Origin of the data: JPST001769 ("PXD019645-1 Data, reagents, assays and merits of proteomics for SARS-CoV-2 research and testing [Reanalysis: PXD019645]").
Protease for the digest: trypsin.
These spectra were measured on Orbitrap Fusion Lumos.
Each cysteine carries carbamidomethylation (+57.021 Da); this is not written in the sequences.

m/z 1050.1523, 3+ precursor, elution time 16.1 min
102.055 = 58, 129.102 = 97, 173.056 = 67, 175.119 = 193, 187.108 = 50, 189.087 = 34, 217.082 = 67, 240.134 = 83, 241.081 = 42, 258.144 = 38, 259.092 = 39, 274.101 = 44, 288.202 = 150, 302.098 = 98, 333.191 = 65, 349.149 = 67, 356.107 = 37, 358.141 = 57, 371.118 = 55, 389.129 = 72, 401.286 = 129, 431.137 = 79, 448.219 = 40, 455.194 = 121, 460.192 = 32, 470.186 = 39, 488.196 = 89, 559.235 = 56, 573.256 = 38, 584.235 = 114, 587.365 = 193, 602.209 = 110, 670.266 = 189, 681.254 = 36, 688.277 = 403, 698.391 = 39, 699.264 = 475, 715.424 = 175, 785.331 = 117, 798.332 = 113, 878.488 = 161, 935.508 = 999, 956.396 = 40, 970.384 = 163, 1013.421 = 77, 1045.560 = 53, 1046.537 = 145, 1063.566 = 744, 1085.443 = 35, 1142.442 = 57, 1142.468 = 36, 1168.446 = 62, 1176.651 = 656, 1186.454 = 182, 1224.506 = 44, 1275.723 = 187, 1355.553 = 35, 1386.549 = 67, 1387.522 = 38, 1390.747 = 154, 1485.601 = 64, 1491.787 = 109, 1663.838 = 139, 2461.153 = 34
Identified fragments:
Imm-E: 102.055
b2: 173.056
y1: 175.119
int DT-CO: 189.087
int DT: 217.082
int EK-H2O: 240.134
int EE-H2O: 241.081
int EK: 258.144
int EE: 259.092
a3: 274.101
y2: 288.202
b3: 302.098
int QGY: 349.149
int PME: 358.141
int GDTD: 389.129
y3: 401.286
b4: 431.137
int EPPM: 455.194
b5: 559.235
int PPMEE: 584.235
y4: 587.365
int PMEED: 602.209
b6-H2O: 670.266
b6: 688.277
y5-NH3: 698.391
int PPMEED: 699.264
y5: 715.424
b7: 785.331
y6: 878.488
y7: 935.508
b9: 1013.421
y8-NH3: 1046.537
y8: 1063.566
b10: 1142.468
y9: 1176.651
y10: 1275.723
y11: 1390.747
b13: 1485.601
y12: 1491.787
y14: 1663.838
y21: 2461.153
Peptide: DGEEKEPPMEEDVGDTDVLQGYQWLLR [99%]
Monoisotopic mass: 3147.4343 Da
Precursor error: +0.3 ppm
Share of listed intensity explained: 82%
Bonds covered: 21 of 26
Neutral mass: 3147.435 Da
Order not fixed by the main ion series: D1-G2, P8-M9, E11-V13, G14-D15